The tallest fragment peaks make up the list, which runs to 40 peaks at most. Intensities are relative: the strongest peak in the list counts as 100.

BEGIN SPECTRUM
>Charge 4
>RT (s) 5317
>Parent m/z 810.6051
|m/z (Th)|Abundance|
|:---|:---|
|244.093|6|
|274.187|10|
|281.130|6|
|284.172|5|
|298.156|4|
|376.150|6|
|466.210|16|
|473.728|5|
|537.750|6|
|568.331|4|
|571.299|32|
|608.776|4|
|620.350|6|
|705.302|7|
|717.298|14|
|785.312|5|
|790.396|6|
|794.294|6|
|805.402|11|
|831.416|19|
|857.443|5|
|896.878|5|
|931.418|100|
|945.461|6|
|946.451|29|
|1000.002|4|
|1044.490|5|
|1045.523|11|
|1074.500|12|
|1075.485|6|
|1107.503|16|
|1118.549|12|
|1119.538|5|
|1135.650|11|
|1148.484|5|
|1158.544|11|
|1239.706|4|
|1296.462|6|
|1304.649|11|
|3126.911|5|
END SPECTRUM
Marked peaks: 931.42 y7; 571.30 b4; 946.45 b7; 831.42 b6; 466.21 y7++; 1074.50 b8; 1158.54 y9; 537.75 b8++; 376.15 internal-PYD; 244.09 internal-DQ; 284.17 y2; 1044.49 y8; 473.73 b7++; 785.31 internal-PEYEEH
Rank 1: WRDLPYDQSTWEEDEMNIPEYEEHK (0.90)
Molecular formula: C143H199N35O50S; Protein: Chromodomain-helicase-DNA-binding protein 3 (CHD3, Q12873); Location: 653-677; Organism: Homo sapiens; Measured neutral mass: 3238.391 Da

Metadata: The sample material stems from Homo sapiens. Digest: trypsin. Which fragmentation method? HCD.